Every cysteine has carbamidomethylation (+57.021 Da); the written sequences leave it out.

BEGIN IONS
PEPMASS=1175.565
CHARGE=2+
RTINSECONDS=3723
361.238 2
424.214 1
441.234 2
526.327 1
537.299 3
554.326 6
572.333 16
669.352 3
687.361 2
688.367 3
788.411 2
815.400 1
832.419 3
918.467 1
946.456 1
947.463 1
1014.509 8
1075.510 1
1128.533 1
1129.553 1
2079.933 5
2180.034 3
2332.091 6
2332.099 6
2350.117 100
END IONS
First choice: GIVNGIDYNEFNPETDPNITK [99%]
Share of listed intensity explained: 87% | Residues whose order the peaks leave open: G1-I2, V3-G5, P13-E14, P17-N18, I19-K21
Matched peaks:
* 361.238 = y3
* 424.214 = b5-NH3
* 441.234 = b5
* 537.299 = b6-NH3
* 554.326 = b6
* 572.333 = y5
* 669.352 = b7
* 687.361 = y6
* 788.411 = y7
* 815.400 = b8-NH3
* 832.419 = b8
* 918.467 = a9
* 946.456 = b9
* 947.463 = b9 M+1
* 1014.509 = y9
* 1075.510 = b10
* 1128.533 = y10
* 2180.034 = y19
* 2350.117 = p

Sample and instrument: Protease used: trypsin.